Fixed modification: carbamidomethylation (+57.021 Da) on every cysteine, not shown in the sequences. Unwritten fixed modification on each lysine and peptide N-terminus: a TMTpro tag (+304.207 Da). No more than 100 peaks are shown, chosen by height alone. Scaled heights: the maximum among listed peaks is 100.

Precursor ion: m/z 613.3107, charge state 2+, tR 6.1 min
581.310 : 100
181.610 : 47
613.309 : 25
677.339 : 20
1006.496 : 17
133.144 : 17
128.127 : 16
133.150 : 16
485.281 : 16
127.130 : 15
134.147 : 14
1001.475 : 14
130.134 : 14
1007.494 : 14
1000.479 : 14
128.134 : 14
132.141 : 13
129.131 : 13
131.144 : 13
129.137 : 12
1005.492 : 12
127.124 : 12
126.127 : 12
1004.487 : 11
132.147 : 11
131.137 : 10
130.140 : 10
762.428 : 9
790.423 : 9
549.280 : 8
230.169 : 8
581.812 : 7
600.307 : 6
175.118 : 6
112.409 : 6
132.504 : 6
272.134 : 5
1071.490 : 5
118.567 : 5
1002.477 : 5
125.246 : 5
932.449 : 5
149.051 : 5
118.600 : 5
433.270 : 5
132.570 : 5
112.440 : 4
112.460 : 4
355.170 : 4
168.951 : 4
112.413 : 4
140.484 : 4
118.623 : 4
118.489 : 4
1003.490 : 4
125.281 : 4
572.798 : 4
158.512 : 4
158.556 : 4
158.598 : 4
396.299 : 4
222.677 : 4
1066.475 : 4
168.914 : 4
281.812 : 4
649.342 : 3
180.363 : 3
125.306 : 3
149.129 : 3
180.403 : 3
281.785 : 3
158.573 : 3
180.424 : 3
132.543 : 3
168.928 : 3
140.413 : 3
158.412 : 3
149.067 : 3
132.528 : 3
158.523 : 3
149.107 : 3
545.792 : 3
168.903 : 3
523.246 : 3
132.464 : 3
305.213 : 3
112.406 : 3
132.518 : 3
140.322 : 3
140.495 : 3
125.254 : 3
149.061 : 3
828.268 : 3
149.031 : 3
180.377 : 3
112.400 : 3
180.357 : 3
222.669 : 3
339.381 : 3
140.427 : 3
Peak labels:
  175.12 y1 +R
  549.28 y4 +IM(ox)N
  433.27 b1 +Q
  677.34 b3 +ED
  790.42 b4 +I
  272.13 y2-NH3
  485.28 y4-CH4SO
  600.31 y5-CH4SO
  649.34 a3
  762.43 a4
  581.31 prec-CH4SO^2+
  613.31 prec^2+
  305.21 whole tag
  126.13 reporter ion
  127.12 reporter ion
  127.13 reporter ion
  128.13 reporter ion
  128.13 reporter ion
  129.13 reporter ion
  129.14 reporter ion
  130.13 reporter ion
  130.14 reporter ion
  131.14 reporter ion
  131.14 reporter ion
  132.14 reporter ion
  132.15 reporter ion
  133.14 reporter ion
  133.15 reporter ion
  134.15 reporter ion
  581.81 prec-CH4SO^2+ 13C
Call: QEDIM(ox)NR - 0.90
PTMs: oxidation on M5
Calculated mass: 1224.6093 Da
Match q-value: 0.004
Source protein: Nuclear pore complex protein Nup88 (NUP88, Q99567)
Protein positions: 633-639
Precursor neutral mass: 1224.607 Da
Residues the ladder does not order: E2-D3, M5-N6

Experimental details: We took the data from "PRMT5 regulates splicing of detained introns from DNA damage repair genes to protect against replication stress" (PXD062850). Sample source (organism): Homo sapiens. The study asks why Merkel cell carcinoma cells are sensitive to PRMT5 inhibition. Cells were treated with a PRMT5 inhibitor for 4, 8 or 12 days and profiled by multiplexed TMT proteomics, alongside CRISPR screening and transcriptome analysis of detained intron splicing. Sample conditions: material: Merkel cell carcinoma cells. Digestion was done with trypsin. Run on Orbitrap Eclipse, fragmented with HCD.